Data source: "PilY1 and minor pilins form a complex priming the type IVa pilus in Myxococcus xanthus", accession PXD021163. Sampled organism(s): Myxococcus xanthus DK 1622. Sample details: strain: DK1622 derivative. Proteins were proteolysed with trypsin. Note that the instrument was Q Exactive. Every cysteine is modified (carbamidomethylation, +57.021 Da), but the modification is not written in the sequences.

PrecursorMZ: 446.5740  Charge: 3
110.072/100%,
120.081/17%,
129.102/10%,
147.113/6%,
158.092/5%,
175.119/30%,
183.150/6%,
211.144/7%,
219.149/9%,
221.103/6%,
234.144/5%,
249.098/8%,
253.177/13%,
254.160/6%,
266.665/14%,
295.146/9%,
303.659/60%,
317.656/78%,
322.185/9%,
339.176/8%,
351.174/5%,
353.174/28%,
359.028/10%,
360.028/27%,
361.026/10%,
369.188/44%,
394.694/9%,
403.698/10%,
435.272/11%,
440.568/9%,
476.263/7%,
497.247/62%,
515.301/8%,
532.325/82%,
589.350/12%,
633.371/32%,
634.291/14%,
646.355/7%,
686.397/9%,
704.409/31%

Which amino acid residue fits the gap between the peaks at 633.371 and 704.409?
Subtraction gives 71.038, which matches the residue mass of alanine (A) (71.037).

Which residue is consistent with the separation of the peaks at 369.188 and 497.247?
Peak-to-peak difference 128.059; matches glutamine (Q), residue mass 128.059.

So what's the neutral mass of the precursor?
1336.700 Da, i.e. (m/z − 1.00728) × 3.

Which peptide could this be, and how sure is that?
RPDQHATPLFR
Reliability: 99%

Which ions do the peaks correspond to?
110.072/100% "imm. H",
120.081/17% "imm. F",
129.102/10% "?",
147.113/6% "?",
158.092/5% "y1-NH3",
175.119/30% "y1",
183.150/6% "internal PL-CO",
211.144/7% "internal PL",
219.149/9% "?",
221.103/6% "?",
234.144/5% "?",
249.098/8% "?",
253.177/13% "?",
254.160/6% "b2",
266.665/14% "y4++",
295.146/9% "?",
303.659/60% "?",
317.656/78% "b5++",
322.185/9% "y2",
339.176/8% "?",
351.174/5% "b3-H2O",
353.174/28% "b6++",
359.028/10% "?",
360.028/27% "?",
361.026/10% "?",
369.188/44% "b3",
394.694/9% "b7-H2O++",
403.698/10% "b7++",
435.272/11% "y3",
440.568/9% "precursor-H2O+++",
476.263/7% "y8-H2O++",
497.247/62% "b4",
515.301/8% "y4-NH3",
532.325/82% "y4",
589.350/12% "?",
633.371/32% "y5",
634.291/14% "?",
646.355/7% "?",
686.397/9% "y6-H2O",
704.409/31% "y6"

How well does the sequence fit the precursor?
theoretical_mz=446.5739; error=+0.1 ppm.

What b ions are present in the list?
b2, b3, b4, b5, b6 and b7.

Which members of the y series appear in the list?
y1, y2, y3, y4, y5 and y6.